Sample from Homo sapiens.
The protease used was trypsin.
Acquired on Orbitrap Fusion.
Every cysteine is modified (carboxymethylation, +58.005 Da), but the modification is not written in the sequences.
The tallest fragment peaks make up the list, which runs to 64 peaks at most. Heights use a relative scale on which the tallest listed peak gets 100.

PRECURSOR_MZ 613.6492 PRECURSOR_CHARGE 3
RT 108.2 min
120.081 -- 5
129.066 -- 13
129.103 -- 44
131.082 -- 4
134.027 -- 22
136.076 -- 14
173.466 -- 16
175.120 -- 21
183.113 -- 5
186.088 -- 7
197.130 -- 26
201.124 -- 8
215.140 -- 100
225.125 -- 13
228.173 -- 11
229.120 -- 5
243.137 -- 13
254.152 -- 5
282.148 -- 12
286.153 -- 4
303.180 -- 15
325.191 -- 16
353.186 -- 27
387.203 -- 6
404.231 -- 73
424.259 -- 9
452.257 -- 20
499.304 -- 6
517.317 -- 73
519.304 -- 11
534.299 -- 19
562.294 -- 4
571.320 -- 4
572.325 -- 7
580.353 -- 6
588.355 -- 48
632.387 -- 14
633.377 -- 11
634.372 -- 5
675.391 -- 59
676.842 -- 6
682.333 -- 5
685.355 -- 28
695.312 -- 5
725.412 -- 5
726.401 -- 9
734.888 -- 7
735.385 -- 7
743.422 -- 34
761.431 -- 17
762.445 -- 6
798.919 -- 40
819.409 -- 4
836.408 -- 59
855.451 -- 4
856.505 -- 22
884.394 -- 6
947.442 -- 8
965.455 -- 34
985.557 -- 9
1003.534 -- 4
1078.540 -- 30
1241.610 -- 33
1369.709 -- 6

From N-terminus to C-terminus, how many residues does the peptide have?
The peptide has 16 residues.

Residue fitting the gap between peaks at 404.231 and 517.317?
Subtraction gives 113.086, which matches the residue mass of leucine or isoleucine (L/I) (113.084).

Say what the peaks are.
[(175.120, "y(1)"), (303.180, "y(2)"), (404.231, "y(3)"), (517.317, "y(4)"), (588.355, "y(5)"), (675.391, "y(6)"), (836.408, "y(7)"), (965.455, "y(8)"), (1078.540, "y(9)"), (1241.610, "y(10)"), (1369.709, "y(11)"), (685.355, "y(11)++"), (734.888, "y(12)++"), (798.919, "y(14)++"), (855.451, "y(15)++"), (243.137, "b(2)"), (761.431, "b(7)"), (286.153, "y(2)-NH3"), (387.203, "y(3)-NH3"), (499.304, "y(4)-H2O"), (571.320, "y(5)-NH3"), (947.442, "y(8)-H2O"), (676.842, "y(11)-NH3++"), (225.125, "b(2)-H2O"), (282.148, "b(3)-H2O"), (353.186, "b(4)-H2O"), (452.257, "b(5)-H2O"), (580.353, "b(6)-H2O"), (743.422, "b(7)-H2O"), (856.505, "b(8)-H2O"), (985.557, "b(9)-H2O"), (215.140, "a(2)"), (129.066, "internal-GA"), (228.173, "internal-VK"), (534.299, "internal-KYLE"), (136.076, "Imm-Y"), (735.385, "y(12)++ 13C")]

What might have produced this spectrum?
EIGAVKYLECSALTQR - 99%

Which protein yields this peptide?
Ras-related C3 botulinum toxin substrate 1 (RAC1, P63000), residues 148 to 163.

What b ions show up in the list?
b2 and b7.